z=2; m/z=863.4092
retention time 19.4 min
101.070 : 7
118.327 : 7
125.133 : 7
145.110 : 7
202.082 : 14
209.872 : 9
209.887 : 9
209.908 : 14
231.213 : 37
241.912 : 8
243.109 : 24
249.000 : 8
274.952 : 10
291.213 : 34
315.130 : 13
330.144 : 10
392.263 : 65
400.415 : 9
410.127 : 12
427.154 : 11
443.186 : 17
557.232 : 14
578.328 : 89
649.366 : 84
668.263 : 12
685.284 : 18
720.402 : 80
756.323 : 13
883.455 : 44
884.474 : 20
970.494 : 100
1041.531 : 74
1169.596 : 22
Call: (ac)-ASNQNQASYAAGETK(itraq4) - very high
PTMs: acetylation on the N-terminus and an iTRAQ 4-plex tag on K15
Monoisotopic mass: 1724.8087 Da
Backbone bonds with an ion: 11 of 14
Precursor neutral mass: 1724.804 Da
Interpreted peaks: 101.070 is Q immonium | 145.110 is whole tag | 202.082 is int. SN | 243.109 is int. NQ | 291.213 is y1 | 315.130 is b3 | 392.263 is y2 | 443.186 is b4 | 557.232 is b5 | 578.328 is y4 | 649.366 is y5 | 668.263 is b6-NH3 | 685.284 is b6 | 720.402 is y6 | 756.323 is b7 | 883.455 is y7 | 970.494 is y8 | 1041.531 is y9 | 1169.596 is y10

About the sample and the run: Species listed for the study: Triticum aestivum and Triticum turgidum subsp. durum. The sample: material: wholemeal flour (grain); extract: total extractable protein (50% 1-propanol, Tris-HCl, DTT), tryptic peptides; itraq mix: control cultivar (114, 116) and ATI-silenced line (115, 117). The peptides come from proteins digested with trypsin. Data were collected on Q Exactive HF.